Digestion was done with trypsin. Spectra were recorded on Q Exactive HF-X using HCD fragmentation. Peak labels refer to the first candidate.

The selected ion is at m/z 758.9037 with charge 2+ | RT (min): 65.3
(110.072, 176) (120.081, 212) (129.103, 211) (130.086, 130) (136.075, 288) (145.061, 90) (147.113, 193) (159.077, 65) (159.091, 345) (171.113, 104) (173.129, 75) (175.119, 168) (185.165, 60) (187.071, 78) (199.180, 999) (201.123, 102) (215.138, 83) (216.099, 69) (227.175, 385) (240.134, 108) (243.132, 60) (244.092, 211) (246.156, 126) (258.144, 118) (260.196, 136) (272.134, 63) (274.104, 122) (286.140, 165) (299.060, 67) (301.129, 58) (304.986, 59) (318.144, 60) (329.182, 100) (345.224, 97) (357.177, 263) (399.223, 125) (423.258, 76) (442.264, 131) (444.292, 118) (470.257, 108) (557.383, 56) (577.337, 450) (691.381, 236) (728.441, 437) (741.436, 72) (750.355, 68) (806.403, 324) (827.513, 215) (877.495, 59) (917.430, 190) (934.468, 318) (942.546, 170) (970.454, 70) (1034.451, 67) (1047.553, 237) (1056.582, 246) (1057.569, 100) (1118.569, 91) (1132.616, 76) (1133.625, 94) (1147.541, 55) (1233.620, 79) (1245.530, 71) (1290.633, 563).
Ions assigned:
* 129.10 = y1-H2O
* 130.09 = y1-NH3
* 136.08 = Imm-Y
* 147.11 = y1
* 159.08 = int. DA-CO
* 171.11 = int. LG
* 187.07 = int. DA
* 199.18 = a2
* 216.10 = int. QD-CO
* 227.18 = b2
* 244.09 = int. QD
* 260.20 = y2
* 286.14 = int. LGD
* 318.14 = int. PGY
* 357.18 = int. LQD
* 399.22 = b4
* 423.26 = y3
* 442.26 = a5
* 470.26 = b5
* 577.34 = y5
* 691.38 = y6
* 806.40 = y7
* 917.43 = y8-NH3
* 934.47 = y8
* 1047.55 = y9
* 1118.57 = y10
* 1233.62 = y11
* 1290.63 = y12
Proposed sequence: LLGDALQDNPGYLK, probability 99%
Modifications: none
Formula: C68H109N17O22
Theoretical neutral mass: 1515.7933 Da
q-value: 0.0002
Neutral mass: 1515.793 Da
Order not fixed by the main ion series: P10-G11